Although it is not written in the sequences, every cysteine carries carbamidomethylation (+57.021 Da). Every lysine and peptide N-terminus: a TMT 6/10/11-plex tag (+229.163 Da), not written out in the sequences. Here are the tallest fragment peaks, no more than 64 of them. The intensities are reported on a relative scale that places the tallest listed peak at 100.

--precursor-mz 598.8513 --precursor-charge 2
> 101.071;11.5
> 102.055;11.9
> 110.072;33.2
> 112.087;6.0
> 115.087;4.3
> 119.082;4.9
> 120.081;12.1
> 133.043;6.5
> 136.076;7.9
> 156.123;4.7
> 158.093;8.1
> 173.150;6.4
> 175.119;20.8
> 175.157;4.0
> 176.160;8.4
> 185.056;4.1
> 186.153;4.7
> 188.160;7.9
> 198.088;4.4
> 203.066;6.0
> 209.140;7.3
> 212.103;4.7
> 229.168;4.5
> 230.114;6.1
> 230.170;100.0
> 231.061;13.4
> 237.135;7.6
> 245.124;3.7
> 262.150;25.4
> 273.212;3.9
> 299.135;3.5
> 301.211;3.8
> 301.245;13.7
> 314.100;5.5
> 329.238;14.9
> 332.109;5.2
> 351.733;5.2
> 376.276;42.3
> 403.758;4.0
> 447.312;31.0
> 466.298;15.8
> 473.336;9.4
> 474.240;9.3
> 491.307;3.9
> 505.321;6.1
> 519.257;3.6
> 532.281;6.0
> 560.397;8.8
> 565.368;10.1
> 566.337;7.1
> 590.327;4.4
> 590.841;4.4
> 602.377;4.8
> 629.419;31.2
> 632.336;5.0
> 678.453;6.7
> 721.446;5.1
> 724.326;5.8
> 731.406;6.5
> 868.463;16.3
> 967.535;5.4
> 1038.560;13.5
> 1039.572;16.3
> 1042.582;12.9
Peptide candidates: {"VHVLQESR": 0.99}
Modifications: only the fixed ones
Elemental formula: C49[13C]4H90N15[15N]O15
Calculated mass: 1195.6876 Da
Share of listed intensity explained: 45%
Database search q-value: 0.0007
Organism: Canis lupus
Measured neutral mass: 1195.688 Da
Stretches of unproven order: none
Marked peaks:
mz,ion
175.119,y1+
262.150,y2+
519.257,y4+
632.336,y5+
731.406,y6+
868.463,y7+
329.238,b1+
466.298,b2+
565.368,b3+
678.453,b4+
403.758,b5++
158.093,y1-NH3+
245.124,y2-NH3+
301.245,a1+
101.071,imm Q
102.055,imm E
110.072,imm H
112.087,imm R-NH3
230.170,intact tag

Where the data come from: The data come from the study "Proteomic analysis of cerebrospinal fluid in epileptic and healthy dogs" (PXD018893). Organism(s): Canis lupus familiaris. Recorded for this sample: material: cerebrospinal fluid. The digestion used trypsin. Acquired on Q Exactive Plus.